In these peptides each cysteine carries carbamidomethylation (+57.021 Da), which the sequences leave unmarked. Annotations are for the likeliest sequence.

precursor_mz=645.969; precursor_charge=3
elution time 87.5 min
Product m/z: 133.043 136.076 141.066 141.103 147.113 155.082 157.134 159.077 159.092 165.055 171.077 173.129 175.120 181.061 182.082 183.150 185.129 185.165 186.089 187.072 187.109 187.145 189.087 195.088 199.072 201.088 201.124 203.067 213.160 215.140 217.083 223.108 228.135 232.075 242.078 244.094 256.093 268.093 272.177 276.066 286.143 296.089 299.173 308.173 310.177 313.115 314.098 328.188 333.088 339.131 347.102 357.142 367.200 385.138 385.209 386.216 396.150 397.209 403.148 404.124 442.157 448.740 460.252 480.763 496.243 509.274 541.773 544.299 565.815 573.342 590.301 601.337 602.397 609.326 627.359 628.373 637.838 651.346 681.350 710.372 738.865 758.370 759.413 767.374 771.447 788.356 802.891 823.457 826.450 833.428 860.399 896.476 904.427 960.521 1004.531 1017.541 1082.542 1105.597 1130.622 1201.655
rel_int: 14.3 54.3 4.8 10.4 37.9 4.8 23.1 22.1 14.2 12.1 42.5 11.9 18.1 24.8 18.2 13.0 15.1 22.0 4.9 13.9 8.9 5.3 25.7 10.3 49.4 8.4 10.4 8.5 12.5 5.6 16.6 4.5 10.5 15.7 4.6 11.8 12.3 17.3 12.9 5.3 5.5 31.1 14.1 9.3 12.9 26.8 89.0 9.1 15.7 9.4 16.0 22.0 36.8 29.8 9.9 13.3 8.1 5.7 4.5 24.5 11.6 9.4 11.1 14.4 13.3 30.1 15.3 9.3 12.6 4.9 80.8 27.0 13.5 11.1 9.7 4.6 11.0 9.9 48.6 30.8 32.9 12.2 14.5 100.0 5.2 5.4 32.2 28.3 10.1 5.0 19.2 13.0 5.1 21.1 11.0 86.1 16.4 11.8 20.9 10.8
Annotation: 147.11 y1 +K | 310.18 y2 +Y | 367.20 y3 +G | 496.24 y4 +E | 609.33 y5 +L | 710.37 y6 +T | 823.46 y7 +L | 960.52 y8 +H | 480.76 y8++ | 1017.54 y9 +G | 509.27 y9++ | 1130.62 y10 +I | 565.82 y10++ | 1201.66 y11 +A | 601.34 y11++ | 681.35 y12++ +C | 738.87 y13++ +D | 767.37 y14++ +G | 802.89 y15++ +A | 860.40 y16++ +D | 217.08 b2 +ES | 403.15 b4 +DA | 758.37 y14-H2O++ | 199.07 b2-H2O | 314.10 b3-H2O | 385.14 b4-H2O | 442.16 b5-H2O | 189.09 a2 | 157.13 int AI-CO | 159.08 int DA-CO | 185.13 int AI | 187.07 int DA | 187.15 int LT-CO | 195.09 int GH | 203.07 int SD | 215.14 int LT | 232.08 int CA | 244.09 int DAG | 276.07 int DC | 308.17 int IGH | 333.09 int GDC | 347.10 int DCA | 404.12 int AGDC | 133.04 imm. C(cam) | 136.08 imm. Y
Peptide candidates:
  ESDAGDCAIGHLTLEGYK - 99%
Modified residues: only the fixed ones; Calculated mass: 1934.8680 Da; Cleavages seen: 16 of 17; Species: Nematostella vectensis; Measured neutral mass: 1934.885 Da; Order taken from the database: E1-S2
Probably mixed in: LPGEHWLGLDR, 2+, precursor 646.85. Ions: 175.12 y1 | 397.21 b4 | 460.25 y4 | 759.41 y6 | 833.43 b7 | 896.48 y7 | 1082.54 y9

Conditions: Sample from Nematostella vectensis. The sample: material: whole polyps (3 females pooled); strain: North Carolina population; treatment: control (20 °C, normal conditions). Proteins were subjected to digestion with trypsin. Acquired on Q Exactive with HCD.